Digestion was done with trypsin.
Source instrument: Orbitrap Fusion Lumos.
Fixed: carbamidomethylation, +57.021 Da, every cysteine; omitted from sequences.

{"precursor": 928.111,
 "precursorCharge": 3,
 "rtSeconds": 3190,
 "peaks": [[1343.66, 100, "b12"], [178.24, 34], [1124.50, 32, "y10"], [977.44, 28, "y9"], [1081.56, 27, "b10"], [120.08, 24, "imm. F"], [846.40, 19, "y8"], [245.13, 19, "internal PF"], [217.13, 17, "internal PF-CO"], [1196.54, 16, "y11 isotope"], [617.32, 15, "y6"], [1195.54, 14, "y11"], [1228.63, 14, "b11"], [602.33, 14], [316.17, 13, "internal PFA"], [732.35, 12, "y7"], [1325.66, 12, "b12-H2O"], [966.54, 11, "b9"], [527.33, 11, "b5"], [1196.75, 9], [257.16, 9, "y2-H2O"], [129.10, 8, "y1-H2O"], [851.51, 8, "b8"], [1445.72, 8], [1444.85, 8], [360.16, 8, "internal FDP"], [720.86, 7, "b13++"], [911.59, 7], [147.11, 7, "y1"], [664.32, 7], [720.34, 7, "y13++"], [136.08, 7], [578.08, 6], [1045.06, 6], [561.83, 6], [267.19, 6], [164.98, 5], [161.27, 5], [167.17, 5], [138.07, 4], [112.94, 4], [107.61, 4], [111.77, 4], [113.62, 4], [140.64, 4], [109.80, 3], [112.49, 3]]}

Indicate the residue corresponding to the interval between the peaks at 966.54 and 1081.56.
gap=115.02; residue=aspartate (D); residue mass=115.03

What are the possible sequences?
- TGLVRPNIDDFDPFAFMNDGGDIQK, confident

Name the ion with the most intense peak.
The peak at m/z 1343.66 comes from b12, that is, the first 12 residues (TGLVRPNIDDFD), charge 1+.